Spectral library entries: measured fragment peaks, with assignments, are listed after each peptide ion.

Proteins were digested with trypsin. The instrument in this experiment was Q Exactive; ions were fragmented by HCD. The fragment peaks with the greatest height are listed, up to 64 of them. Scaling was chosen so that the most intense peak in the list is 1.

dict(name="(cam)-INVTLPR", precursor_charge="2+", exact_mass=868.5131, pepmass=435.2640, peaks=[(63.764,0.04),(69.071,0.02),(70.066,1.00,"immonium P"),(72.082,0.13,"immonium V"),(74.061,0.03,"immonium T"),(75.056,0.08),(84.045,0.06),(84.081,0.04),(86.097,0.65,"immonium L/I"),(96.775,0.02),(98.097,0.07),(102.055,0.11),(104.053,0.11),(112.087,0.06,"immonium R-NH3"),(120.081,0.10),(129.102,0.04),(136.076,0.21),(143.118,0.79,"a1"),(158.093,0.03,"y1-NH3"),(172.115,0.04),(173.092,0.03),(175.119,0.29,"y1"),(198.124,0.13),(199.108,0.21),(199.180,0.09),(201.087,0.03),(207.113,0.07),(212.138,0.03),(217.137,0.13),(222.656,0.25),(227.102,0.12),(227.175,0.03),(235.107,0.03),(240.134,0.08),(255.145,0.08,"y2-NH3"),(272.172,0.09,"y2"),(280.168,0.10),(285.155,0.13,"b2"),(292.130,0.03),(298.139,0.05),(340.679,0.12),(375.215,0.03),(384.222,0.03,"b3"),(385.257,0.09,"y3"),(422.735,0.08),(444.303,0.04),(486.303,0.18,"y4"),(504.266,0.12),(509.252,0.04),(539.785,0.28),(559.333,0.03),(571.335,0.03),(585.371,0.20,"y5"),(595.299,0.06),(604.307,0.18),(623.278,0.04),(624.282,0.06),(632.335,0.03),(643.339,0.07),(657.330,0.04),(682.388,0.06,"y6-NH3"),(699.414,0.17,"y6"),(737.365,0.02),(755.403,0.03)])
Match probability: 85%